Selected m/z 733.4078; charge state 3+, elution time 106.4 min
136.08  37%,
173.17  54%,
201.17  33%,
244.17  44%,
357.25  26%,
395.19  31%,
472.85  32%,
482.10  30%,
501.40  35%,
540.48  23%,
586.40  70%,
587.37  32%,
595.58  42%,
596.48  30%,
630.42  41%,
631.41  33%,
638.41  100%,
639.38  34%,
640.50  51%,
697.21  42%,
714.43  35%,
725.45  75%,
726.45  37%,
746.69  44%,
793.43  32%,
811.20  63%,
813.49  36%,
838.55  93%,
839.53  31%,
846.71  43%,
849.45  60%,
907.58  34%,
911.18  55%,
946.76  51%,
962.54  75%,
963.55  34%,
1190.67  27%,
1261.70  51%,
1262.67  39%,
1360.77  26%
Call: DERISFTILDAVISPPTVPK, 0.90
Mods: none | Formula: C100H164N24O31 | Monoisotopic mass: 2197.1994 Da | Error: +1.0 ppm | Explained intensity: 43% | Source protein: DNA-directed RNA polymerase I subunit RPA2 (POLR1B, Q9H9Y6) | Measured neutral mass: 2197.202 Da | Stretches of unproven order: D1-R3, I4-T7, L9-D10, P15-V18, P19-K20
Identified fragments:
mz,ion
244.17,y2
638.41,y6
725.45,y7
838.55,y8
201.17,b3 2+
849.45,b7
962.54,b8
1190.67,b10
1261.70,b11
1360.77,b12
639.38,y6 isotope
726.45,y7 isotope
839.53,y8 isotope
963.55,b8 isotope
1262.67,b11 isotope

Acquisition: The sample material stems from Homo sapiens. The study asks which proteins associate with the CTP synthetase CTPS1. GFP-tagged CTPS1 or GFP alone was stably expressed in CTPS1-knockout HEK293T cells and pulled down with anti-GFP beads for interactor identification by LC-MS/MS, with four independent samples per bait. Sample details: strain: HEK293T; material: cells; extract: GFP-Trap immunoprecipitate, on-bead tryptic digest. Enzymatic digestion was performed using trypsin. Acquisition: HCD on Orbitrap Fusion. MS2 resolution: low (0.5 m/z tolerance).